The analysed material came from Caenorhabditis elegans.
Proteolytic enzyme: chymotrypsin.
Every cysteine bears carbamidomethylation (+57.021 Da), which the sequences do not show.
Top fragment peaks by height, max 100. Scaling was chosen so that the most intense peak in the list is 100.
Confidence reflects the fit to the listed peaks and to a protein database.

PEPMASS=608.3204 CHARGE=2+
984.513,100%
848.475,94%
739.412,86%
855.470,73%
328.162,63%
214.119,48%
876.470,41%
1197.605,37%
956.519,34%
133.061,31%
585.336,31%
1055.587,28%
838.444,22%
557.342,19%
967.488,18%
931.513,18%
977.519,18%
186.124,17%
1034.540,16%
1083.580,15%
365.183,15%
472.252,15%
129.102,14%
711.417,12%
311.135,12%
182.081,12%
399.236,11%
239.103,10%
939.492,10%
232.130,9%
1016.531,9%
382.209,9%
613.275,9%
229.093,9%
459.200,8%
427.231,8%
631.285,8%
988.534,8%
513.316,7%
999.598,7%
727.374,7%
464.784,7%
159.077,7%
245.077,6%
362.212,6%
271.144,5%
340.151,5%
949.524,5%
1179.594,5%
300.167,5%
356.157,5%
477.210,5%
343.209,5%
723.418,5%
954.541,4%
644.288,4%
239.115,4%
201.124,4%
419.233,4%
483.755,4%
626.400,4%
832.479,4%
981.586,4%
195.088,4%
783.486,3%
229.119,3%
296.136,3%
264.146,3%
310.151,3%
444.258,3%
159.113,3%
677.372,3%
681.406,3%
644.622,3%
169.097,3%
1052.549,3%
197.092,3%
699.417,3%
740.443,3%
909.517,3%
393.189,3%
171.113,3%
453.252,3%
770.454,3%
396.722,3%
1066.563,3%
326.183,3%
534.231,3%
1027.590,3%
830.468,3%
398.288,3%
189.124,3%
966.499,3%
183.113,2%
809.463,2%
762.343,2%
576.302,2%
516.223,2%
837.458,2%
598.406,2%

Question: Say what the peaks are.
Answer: y(1) = 133.06 | y(2)-18 = 214.12 | y(2) = 232.13 | b(6)-17(2+) = 362.21 | b(3) = 398.29 | b(7)-18(2+) = 419.23 | b(8)-18(2+) = 483.76 | b(4) = 513.32 | a(5) = 598.41 | b(5) = 626.40 | b(6)-17 = 723.42 | b(6) = 740.44 | b(7)-18 = 837.46 | b(7)-17 = 838.44 | b(7) = 855.47 | a(8) = 956.52 | b(8)-18 = 966.50 | b(8)-17 = 967.49 | b(8) = 984.51 | a(9) = 1055.59 | b(9)-17 = 1066.56 | b(9) = 1083.58

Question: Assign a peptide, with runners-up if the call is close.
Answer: KLRDLNDEVN - very high, 99%